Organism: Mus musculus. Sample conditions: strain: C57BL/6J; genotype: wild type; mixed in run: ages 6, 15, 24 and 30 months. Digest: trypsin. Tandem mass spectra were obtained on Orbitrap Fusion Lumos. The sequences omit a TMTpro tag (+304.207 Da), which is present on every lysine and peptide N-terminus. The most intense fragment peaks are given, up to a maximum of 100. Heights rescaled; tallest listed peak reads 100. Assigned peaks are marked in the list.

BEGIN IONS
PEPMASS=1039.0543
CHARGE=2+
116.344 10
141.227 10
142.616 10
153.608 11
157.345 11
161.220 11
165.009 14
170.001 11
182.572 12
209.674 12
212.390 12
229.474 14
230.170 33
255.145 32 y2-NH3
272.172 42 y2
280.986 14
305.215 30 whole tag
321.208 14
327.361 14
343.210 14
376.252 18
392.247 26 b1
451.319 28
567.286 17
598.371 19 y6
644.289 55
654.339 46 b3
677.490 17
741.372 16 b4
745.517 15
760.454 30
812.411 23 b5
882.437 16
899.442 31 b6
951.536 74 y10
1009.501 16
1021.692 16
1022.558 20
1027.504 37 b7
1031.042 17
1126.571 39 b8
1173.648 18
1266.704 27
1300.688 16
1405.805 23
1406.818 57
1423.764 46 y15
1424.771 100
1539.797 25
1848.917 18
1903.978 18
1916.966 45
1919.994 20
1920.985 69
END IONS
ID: SFDSASQVPNAAAAAIPR
Estimated probability: 0.99
Modifications: only the fixed ones
Formula: C84[13C]7H146N24[15N]2O29
Intensity explained: 33%
Backbone bonds with an ion: 9 of 17
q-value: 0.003
Organism: Mus musculus
Observed mass: 2076.094 Da
Stretches of unproven order: F2-D3, P9-A12, A13-I16, P17-R18